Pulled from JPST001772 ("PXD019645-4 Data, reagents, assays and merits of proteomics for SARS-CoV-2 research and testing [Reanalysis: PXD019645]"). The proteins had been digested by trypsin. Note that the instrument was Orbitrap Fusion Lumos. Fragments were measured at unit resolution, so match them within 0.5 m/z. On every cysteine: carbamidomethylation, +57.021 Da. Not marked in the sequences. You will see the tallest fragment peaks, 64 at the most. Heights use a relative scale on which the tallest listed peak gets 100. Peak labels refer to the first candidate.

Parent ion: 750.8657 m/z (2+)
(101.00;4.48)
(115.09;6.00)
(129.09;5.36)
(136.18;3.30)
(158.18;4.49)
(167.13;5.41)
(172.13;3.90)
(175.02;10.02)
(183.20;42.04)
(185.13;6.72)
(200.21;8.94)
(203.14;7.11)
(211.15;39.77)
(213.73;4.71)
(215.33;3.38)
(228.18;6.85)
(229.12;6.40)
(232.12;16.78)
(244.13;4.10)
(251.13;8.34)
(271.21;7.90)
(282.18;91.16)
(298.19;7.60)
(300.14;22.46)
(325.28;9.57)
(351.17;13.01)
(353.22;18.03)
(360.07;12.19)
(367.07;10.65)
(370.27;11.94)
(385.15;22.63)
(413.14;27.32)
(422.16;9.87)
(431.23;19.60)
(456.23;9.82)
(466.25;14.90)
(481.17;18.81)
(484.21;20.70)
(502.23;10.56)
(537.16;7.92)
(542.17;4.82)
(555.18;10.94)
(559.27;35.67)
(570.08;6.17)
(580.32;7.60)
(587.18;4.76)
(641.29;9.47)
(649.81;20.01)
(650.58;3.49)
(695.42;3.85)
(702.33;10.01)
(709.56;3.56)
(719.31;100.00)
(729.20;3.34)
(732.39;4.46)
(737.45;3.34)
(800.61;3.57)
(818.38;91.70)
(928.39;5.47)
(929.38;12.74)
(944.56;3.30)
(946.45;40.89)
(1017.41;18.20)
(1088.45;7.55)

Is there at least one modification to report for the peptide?
No.

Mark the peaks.
mz,ion
175.02,a2 or y1
185.13,b2-H2O
203.14,b2
232.12,y2
282.18,b3-H2O
300.14,b3
360.07,y3 or y7 2+
385.15,a4
413.14,b4
431.23,y4
456.23,a5
466.25,b5-H2O
484.21,b5
502.23,y5
537.16,b6-H2O
542.17,y6-NH3
555.18,b6
559.27,y6
649.81,y13 2+
702.33,y7-NH3
719.31,y7
818.38,y8
928.39,y9-H2O
929.38,y9-NH3
946.45,y9
1017.41,y10
1088.45,y11

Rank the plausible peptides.
DSPLAAQVCGAAQGR (confidence 0.99)

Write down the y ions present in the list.
y2, y4, y5, y6, y7, y8, y9, y10, y11 and y13.

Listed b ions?
b2, b3, b4, b5 and b6.